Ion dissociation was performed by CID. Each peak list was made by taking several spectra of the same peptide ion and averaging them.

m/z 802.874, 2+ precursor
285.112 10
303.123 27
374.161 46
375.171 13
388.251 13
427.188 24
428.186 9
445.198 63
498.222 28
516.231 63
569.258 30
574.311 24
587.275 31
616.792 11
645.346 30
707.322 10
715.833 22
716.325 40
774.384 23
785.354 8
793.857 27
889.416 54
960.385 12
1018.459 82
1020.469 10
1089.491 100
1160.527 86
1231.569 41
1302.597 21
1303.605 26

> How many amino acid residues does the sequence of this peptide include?
16 residues in total.

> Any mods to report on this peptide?
No modifications to list.

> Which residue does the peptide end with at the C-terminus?
K = lysine.

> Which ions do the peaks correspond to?
y3 +LQK: 388.251
y5 +DA: 574.311
y6 +A: 645.346
y7 +E: 774.384
y8 +D: 889.416
y9 +E: 1018.459
y10 +A: 1089.491
y11 +A: 1160.527
y12 +A: 1231.569
y13 +A: 1302.597
y14++ +Q: 715.833
b3 +SSQ: 303.123
b4 +A: 374.161
b5 +A: 445.198
b6 +A: 516.231
b7 +A: 587.275
b10 +EDE: 960.385
y14-NH3++: 707.322
b3-H2O: 285.112
b5-H2O: 427.188
b6-H2O: 498.222
b7-H2O: 569.258
precursor-H2O++: 793.857
b4 13C: 375.171
b5-H2O 13C: 428.186
y13 13C: 1303.605

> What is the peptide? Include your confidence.
SSQAAAAEDEADALQK - 0.99